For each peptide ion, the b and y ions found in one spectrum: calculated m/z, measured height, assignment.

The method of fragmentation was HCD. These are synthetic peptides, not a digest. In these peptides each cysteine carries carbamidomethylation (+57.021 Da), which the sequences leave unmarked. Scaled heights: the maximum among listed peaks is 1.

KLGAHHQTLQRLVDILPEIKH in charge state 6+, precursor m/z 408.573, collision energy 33
> mz = 156.0768; intensity = 1.00; assignment = y1
> mz = 199.1315; intensity = 0.08; assignment = y3++
> mz = 208.4552; intensity = 0.01; assignment = y5+++
> mz = 215.4591; intensity = 0.02; assignment = b6+++
> mz = 242.1863; intensity = 0.17; assignment = b2
> mz = 246.1499; intensity = 0.01; assignment = y6+++
> mz = 254.1555; intensity = 0.01; assignment = b5++
> mz = 284.1717; intensity = 0.18; assignment = y2
> mz = 291.8279; intensity = 0.01; assignment = b8+++
> mz = 299.2078; intensity = 0.01; assignment = b3
> mz = 312.1792; intensity = 0.64; assignment = y5++
> mz = 322.1869; intensity = 0.01; assignment = y8+++
> mz = 322.6850; intensity = 0.08; assignment = b6++
> mz = 368.7213; intensity = 0.06; assignment = y6++
> mz = 386.7143; intensity = 0.10; assignment = b7++
> mz = 397.2558; intensity = 0.15; assignment = y3
> mz = 424.2424; intensity = 0.06; assignment = b11+++
> mz = 437.2381; intensity = 0.08; assignment = b8++
> mz = 461.9371; intensity = 0.04; assignment = b12+++
> mz = 493.7802; intensity = 0.02; assignment = b9++
> mz = 494.9599; intensity = 0.02; assignment = b13+++
> mz = 507.3038; intensity = 0.09; assignment = b5
> mz = 526.2984; intensity = 0.11; assignment = y4
> mz = 533.3022; intensity = 0.19; assignment = b14+++
> mz = 557.8094; intensity = 0.02; assignment = b10++
> mz = 623.3511; intensity = 0.26; assignment = y5
> mz = 635.8600; intensity = 0.01; assignment = b11++
> mz = 644.3627; intensity = 0.04; assignment = b6
> mz = 692.4020; intensity = 0.01; assignment = b12++
> mz = 741.9362; intensity = 0.01; assignment = b13++
> mz = 772.4213; intensity = 0.01; assignment = b7
> mz = 799.4497; intensity = 0.09; assignment = b14++
> mz = 855.9918; intensity = 0.01; assignment = b15++

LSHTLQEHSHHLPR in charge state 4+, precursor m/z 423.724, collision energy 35
> mz = 175.1190; intensity = 0.33; assignment = y1
> mz = 201.1234; intensity = 0.09; assignment = b2
> mz = 261.6610; intensity = 0.47; assignment = y4++
> mz = 272.1717; intensity = 1.00; assignment = y2
> mz = 330.1904; intensity = 0.12; assignment = y5++
> mz = 338.1739; intensity = 0.08; assignment = y8+++
> mz = 338.1823; intensity = 0.08; assignment = b3
> mz = 385.2558; intensity = 0.52; assignment = y3
> mz = 439.2299; intensity = 0.10; assignment = b4
> mz = 442.2359; intensity = 0.32; assignment = y7++
> mz = 452.2373; intensity = 0.05; assignment = y11+++
> mz = 497.9236; intensity = 0.19; assignment = y12+++
> mz = 506.7572; intensity = 0.14; assignment = y8++
> mz = 522.3147; intensity = 0.48; assignment = y4
> mz = 526.9343; intensity = 0.14; assignment = y13+++
> mz = 552.3140; intensity = 0.06; assignment = b5
> mz = 570.7865; intensity = 0.15; assignment = y9++
> mz = 627.3286; intensity = 0.11; assignment = y10++
> mz = 659.3736; intensity = 0.25; assignment = y5
> mz = 677.8524; intensity = 0.40; assignment = y11++
> mz = 746.4056; intensity = 0.22; assignment = y6
> mz = 883.4645; intensity = 0.05; assignment = y7
> mz = 1012.5071; intensity = 0.07; assignment = y8

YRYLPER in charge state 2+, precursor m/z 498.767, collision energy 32
> mz = 175.1190; intensity = 1.00; assignment = y1
> mz = 298.6632; intensity = 0.03; assignment = b4++
> mz = 320.1717; intensity = 0.19; assignment = b2
> mz = 347.1896; intensity = 0.06; assignment = b5++
> mz = 401.2143; intensity = 0.36; assignment = y3
> mz = 417.2350; intensity = 0.11; assignment = y6++
> mz = 483.2350; intensity = 0.11; assignment = b3
> mz = 514.2984; intensity = 0.24; assignment = y4
> mz = 596.3191; intensity = 0.55; assignment = b4
> mz = 677.3617; intensity = 0.86; assignment = y5
> mz = 693.3719; intensity = 0.03; assignment = b5
> mz = 822.4145; intensity = 0.71; assignment = b6

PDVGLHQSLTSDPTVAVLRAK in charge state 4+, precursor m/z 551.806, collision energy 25
> mz = 147.1128; intensity = 0.12; assignment = y1
> mz = 213.0870; intensity = 0.27; assignment = b2
> mz = 293.7054; intensity = 0.07; assignment = y5++
> mz = 310.1635; intensity = 0.06; assignment = b6++
> mz = 312.1554; intensity = 0.08; assignment = b3
> mz = 329.2239; intensity = 0.19; assignment = y6++
> mz = 374.1928; intensity = 0.31; assignment = b7++
> mz = 378.7581; intensity = 0.18; assignment = y7++
> mz = 417.7089; intensity = 0.16; assignment = b8++
> mz = 474.2509; intensity = 0.17; assignment = b9++
> mz = 477.8084; intensity = 0.50; assignment = y9++
> mz = 482.2609; intensity = 0.14; assignment = b5
> mz = 487.3351; intensity = 0.23; assignment = y4
> mz = 524.7747; intensity = 0.14; assignment = b10++
> mz = 578.8379; intensity = 0.16; assignment = y11++
> mz = 586.4035; intensity = 0.33; assignment = y5
> mz = 625.8042; intensity = 1.00; assignment = b12++
> mz = 629.3617; intensity = 0.46; assignment = y12++
> mz = 631.6899; intensity = 0.31; assignment = y18+++
> mz = 657.4406; intensity = 0.81; assignment = y6
> mz = 664.7127; intensity = 0.59; assignment = y19+++
> mz = 674.3306; intensity = 0.21; assignment = b13++
> mz = 685.9037; intensity = 0.21; assignment = y13++
> mz = 703.0551; intensity = 0.57; assignment = y20+++
> mz = 724.8544; intensity = 0.42; assignment = b14++
> mz = 729.4197; intensity = 0.36; assignment = y14++
> mz = 756.5090; intensity = 0.19; assignment = y7
> mz = 774.3887; intensity = 0.12; assignment = b15++

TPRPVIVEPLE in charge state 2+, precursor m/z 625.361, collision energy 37
> mz = 148.0604; intensity = 0.10; assignment = y1
> mz = 199.1077; intensity = 0.02; assignment = b2
> mz = 261.1445; intensity = 0.22; assignment = y2
> mz = 276.1686; intensity = 0.01; assignment = b5++
> mz = 332.7107; intensity = 0.02; assignment = b6++
> mz = 355.2088; intensity = 0.06; assignment = b3
> mz = 358.1973; intensity = 0.38; assignment = y3
> mz = 382.2449; intensity = 0.03; assignment = b7++
> mz = 446.7662; intensity = 0.03; assignment = b8++
> mz = 452.2616; intensity = 0.01; assignment = b4
> mz = 487.2399; intensity = 0.01; assignment = y4
> mz = 495.2926; intensity = 0.01; assignment = b9++
> mz = 551.3300; intensity = 0.12; assignment = b5
> mz = 664.4141; intensity = 0.43; assignment = b6
> mz = 763.4825; intensity = 0.30; assignment = b7
> mz = 892.5251; intensity = 1.00; assignment = b8
> mz = 989.5778; intensity = 0.01; assignment = b9
> mz = 1102.6619; intensity = 0.02; assignment = b10

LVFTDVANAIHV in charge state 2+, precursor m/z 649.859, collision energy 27
> mz = 213.1598; intensity = 0.63; assignment = b2
> mz = 255.1452; intensity = 0.31; assignment = y2
> mz = 360.2282; intensity = 0.11; assignment = b3
> mz = 368.2292; intensity = 0.06; assignment = y3
> mz = 439.2664; intensity = 0.05; assignment = y4
> mz = 461.2758; intensity = 0.03; assignment = b4
> mz = 470.2484; intensity = 0.02; assignment = y9++
> mz = 543.7825; intensity = 0.15; assignment = y10++
> mz = 553.3093; intensity = 0.17; assignment = y5
> mz = 576.3028; intensity = 0.06; assignment = b5
> mz = 624.3464; intensity = 0.47; assignment = y6
> mz = 675.3712; intensity = 0.04; assignment = b6
> mz = 723.4148; intensity = 0.27; assignment = y7
> mz = 838.4418; intensity = 0.45; assignment = y8
> mz = 939.4894; intensity = 0.52; assignment = y9
> mz = 1086.5579; intensity = 1.00; assignment = y10
> mz = 1185.6262; intensity = 0.04; assignment = y11

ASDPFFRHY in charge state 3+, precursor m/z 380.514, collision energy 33
> mz = 159.0764; intensity = 0.08; assignment = b2
> mz = 182.0812; intensity = 0.24; assignment = y1
> mz = 319.1401; intensity = 0.22; assignment = y2
> mz = 385.1927; intensity = 0.10; assignment = y5++
> mz = 433.7190; intensity = 0.44; assignment = y6++
> mz = 475.2412; intensity = 0.13; assignment = y3
> mz = 622.3096; intensity = 0.75; assignment = y4
> mz = 769.3780; intensity = 1.00; assignment = y5
> mz = 866.4308; intensity = 0.40; assignment = y6

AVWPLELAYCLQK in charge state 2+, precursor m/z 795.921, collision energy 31
> mz = 147.1128; intensity = 0.07; assignment = y1
> mz = 171.1128; intensity = 0.09; assignment = b2
> mz = 275.1714; intensity = 0.08; assignment = y2
> mz = 357.1921; intensity = 0.08; assignment = b3
> mz = 388.2554; intensity = 0.08; assignment = y3
> mz = 454.2449; intensity = 0.05; assignment = b4
> mz = 548.2861; intensity = 0.22; assignment = y4
> mz = 617.8287; intensity = 0.32; assignment = y10++
> mz = 696.3715; intensity = 0.01; assignment = b6
> mz = 710.8683; intensity = 0.22; assignment = y11++
> mz = 711.3494; intensity = 0.33; assignment = y5
> mz = 782.3865; intensity = 0.37; assignment = y6
> mz = 895.4706; intensity = 0.35; assignment = y7
> mz = 1024.5132; intensity = 0.44; assignment = y8
> mz = 1137.5973; intensity = 0.25; assignment = y9
> mz = 1234.6500; intensity = 1.00; assignment = y10
> mz = 1420.7294; intensity = 0.05; assignment = y11

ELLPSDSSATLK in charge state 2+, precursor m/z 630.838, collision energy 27
> mz = 147.1128; intensity = 0.01; assignment = y1
> mz = 243.1339; intensity = 0.54; assignment = b2
> mz = 260.1969; intensity = 0.01; assignment = y2
> mz = 356.2180; intensity = 0.08; assignment = b3
> mz = 361.2445; intensity = 0.01; assignment = y3
> mz = 432.2816; intensity = 0.01; assignment = y4
> mz = 453.2324; intensity = 0.77; assignment = y9++
> mz = 509.7744; intensity = 0.18; assignment = y10++
> mz = 519.3137; intensity = 0.01; assignment = y5
> mz = 606.3457; intensity = 0.03; assignment = y6
> mz = 721.3727; intensity = 0.04; assignment = y7
> mz = 808.4047; intensity = 0.10; assignment = y8
> mz = 905.4575; intensity = 1.00; assignment = y9
> mz = 1018.5415; intensity = 0.08; assignment = y10